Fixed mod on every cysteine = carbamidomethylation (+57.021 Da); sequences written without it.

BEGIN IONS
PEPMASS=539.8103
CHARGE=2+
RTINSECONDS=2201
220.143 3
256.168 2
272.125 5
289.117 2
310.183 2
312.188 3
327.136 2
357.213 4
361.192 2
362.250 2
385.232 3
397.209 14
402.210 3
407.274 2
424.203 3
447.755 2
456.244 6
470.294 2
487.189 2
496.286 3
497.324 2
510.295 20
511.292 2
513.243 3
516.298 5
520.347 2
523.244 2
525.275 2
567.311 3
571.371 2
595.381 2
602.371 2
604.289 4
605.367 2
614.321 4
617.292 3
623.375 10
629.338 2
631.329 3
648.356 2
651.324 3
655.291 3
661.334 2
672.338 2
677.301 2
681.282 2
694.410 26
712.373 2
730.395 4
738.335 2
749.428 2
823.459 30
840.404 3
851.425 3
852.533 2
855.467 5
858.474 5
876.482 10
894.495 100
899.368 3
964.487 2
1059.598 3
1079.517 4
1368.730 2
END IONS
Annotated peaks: {"256.17": "b3", "272.13": "int AEA", "312.19": "y5^2", "397.21": "y3", "447.76": "y8^2", "456.24": "b5", "510.30": "y4", "605.37": "y5-18", "623.38": "y5", "694.41": "y6", "823.46": "y7", "876.48": "y8-18", "894.50": "y8"}
Putative peptide: AIAEAILSYK
How sure: 0.99
Modified residues: none | Formula: C50H83N11O15 | Mass error: -0.9 ppm | Share of listed intensity explained: 62% | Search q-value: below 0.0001

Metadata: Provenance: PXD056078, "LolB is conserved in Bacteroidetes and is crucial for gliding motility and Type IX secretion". Taxonomy: Flavobacterium johnsoniae. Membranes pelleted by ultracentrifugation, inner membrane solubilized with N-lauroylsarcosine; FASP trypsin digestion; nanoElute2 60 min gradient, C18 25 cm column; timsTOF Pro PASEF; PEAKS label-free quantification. Cleaved with trypsin. Instrument = timsTOF Pro.